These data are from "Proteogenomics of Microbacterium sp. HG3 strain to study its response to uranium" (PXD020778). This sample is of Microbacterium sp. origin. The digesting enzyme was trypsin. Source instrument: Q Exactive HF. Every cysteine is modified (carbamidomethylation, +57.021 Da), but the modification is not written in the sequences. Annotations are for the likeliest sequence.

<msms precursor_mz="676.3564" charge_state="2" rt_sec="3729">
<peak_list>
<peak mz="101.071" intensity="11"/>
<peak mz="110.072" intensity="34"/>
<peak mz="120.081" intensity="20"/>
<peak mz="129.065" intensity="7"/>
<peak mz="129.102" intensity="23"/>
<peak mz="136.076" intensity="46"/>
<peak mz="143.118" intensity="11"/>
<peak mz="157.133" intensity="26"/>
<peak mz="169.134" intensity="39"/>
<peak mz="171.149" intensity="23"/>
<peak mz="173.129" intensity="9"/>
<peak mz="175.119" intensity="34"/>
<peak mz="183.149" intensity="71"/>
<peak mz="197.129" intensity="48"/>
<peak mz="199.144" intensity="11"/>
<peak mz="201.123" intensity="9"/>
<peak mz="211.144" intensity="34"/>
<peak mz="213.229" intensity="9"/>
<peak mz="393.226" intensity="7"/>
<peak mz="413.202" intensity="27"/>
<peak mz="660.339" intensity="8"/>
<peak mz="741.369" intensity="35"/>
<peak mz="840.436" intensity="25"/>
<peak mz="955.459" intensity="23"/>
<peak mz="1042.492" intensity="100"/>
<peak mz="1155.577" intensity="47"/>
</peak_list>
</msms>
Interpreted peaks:
175.119: y1
393.226: y3
741.369: y6
840.436: y7
955.459: y8
1042.492: y9
1155.577: y10
197.129: b2
169.134: a2
173.129: int. LS-28
183.149: int. PL-28
201.123: int. LS
211.144: int. PL
413.202: int. PLSD
101.071: immonium Q
120.081: immonium F
136.076: immonium Y
ID: VPLSDVGYQAFR, probability 99%
Mods: none; Formula: C62H94N16O18; Monoisotopic mass: 1350.6932 Da; Bonds covered: 7 of 11; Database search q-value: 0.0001